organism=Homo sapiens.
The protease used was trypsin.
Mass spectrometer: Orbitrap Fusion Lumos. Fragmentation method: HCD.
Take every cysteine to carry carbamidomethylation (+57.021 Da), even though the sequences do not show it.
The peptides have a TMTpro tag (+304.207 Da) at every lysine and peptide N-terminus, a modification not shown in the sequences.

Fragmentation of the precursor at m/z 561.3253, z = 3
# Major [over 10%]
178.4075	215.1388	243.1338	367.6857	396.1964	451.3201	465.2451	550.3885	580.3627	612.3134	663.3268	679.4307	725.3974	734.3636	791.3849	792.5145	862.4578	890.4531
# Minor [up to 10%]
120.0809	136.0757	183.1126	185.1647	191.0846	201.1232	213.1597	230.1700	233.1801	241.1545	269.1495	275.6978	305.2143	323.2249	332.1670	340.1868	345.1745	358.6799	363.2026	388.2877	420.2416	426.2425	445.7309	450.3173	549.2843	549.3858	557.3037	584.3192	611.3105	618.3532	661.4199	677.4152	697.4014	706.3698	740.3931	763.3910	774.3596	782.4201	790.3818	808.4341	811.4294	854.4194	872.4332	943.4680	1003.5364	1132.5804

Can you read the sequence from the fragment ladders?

The neutral mass of the precursor (m/z 561.3253, 3+) is 1680.954 Da.

From a start of water plus a proton (19.018), the y ions read from the C-terminal end:
y1 451.3201: +432.3023 = K(+304.21)
y2 550.3885: +99.0684 = V
y3 679.4307: +129.0422 = E
y4 792.5145: +113.0838 = L/I
Mass difference, last y ion to MH+: 889.45 = an unread stretch

Starting from a proton (1.007), the b series reads from the N-terminus:
b1 420.2416: +419.2343 = D with the terminal +304.21
b2 549.2843: +129.0427 = E
b3 663.3268: +114.0425 = N
b4 734.3636: +71.0368 = A
b5 791.3849: +57.0213 = G
b6 890.4531: +99.0682 = V
b7 1003.5364: +113.0833 = L/I
b8 1132.5804: +129.0440 = E
Subtracting water and the last b ion from MH+: 531.37 = a gap that fits K(+304.21) + V (order open)

Matched to DENAGVLEVK, 1680.954 Da calc. These steps cannot tell L from I.

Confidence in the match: very high
Identified fragments:
internal-VL-CO	185.1647
internal-VL	213.1597
internal-LE-CO	215.1388
internal-LE	243.1338
y2++	275.6978
cleaved tag	305.2143
b1	420.2416
y1	451.3201
b2	549.2843
y2	550.3885
y3-H2O	661.4199
b3	663.3268
y3	679.4307
a4	706.3698
b4	734.3636
a5	763.3910
b5-NH3	774.3596
b5	791.3849
y4	792.5145
a6	862.4578
b6	890.4531
b7	1003.5364
b8	1132.5804